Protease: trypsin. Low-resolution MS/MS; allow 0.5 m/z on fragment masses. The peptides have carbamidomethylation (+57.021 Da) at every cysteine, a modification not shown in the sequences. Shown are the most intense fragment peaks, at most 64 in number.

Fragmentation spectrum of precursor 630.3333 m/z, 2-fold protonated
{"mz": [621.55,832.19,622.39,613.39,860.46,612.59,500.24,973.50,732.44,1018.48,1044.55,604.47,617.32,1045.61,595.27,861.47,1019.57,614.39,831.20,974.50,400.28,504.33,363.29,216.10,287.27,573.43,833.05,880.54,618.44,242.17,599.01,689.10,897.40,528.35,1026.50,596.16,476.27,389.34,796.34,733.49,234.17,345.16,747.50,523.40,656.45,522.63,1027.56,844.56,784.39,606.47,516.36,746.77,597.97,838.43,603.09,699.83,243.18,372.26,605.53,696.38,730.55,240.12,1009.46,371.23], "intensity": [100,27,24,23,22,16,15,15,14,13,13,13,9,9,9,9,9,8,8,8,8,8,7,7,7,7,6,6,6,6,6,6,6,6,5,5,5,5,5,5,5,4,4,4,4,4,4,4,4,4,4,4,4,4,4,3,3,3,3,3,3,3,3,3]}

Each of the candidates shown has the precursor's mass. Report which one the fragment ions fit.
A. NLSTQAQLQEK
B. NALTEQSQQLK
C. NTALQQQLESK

C, peptide NTALQQQLESK.

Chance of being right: 99%
What each peak is: y2 = 234.17 | y3 = 363.29 | y4 = 476.27 | y5 = 604.47 | y6 = 732.44 | y7 = 860.46 | y8 = 973.50 | y9 = 1044.55 | b3 = 287.27 | b4 = 400.28 | b5 = 528.35 | b6 = 656.45 | b7 = 784.39 | b8 = 897.40 | y3-H2O = 345.16 | b8-NH3 = 880.54 | b9-NH3 = 1009.46 | a4 = 372.26 | a5 = 500.24 | p-H2O 2+ = 621.55 | y5 isotope = 605.53 | y6 isotope = 733.49 | y7 isotope = 861.47 | y8 isotope = 974.50 | y9 isotope = 1045.61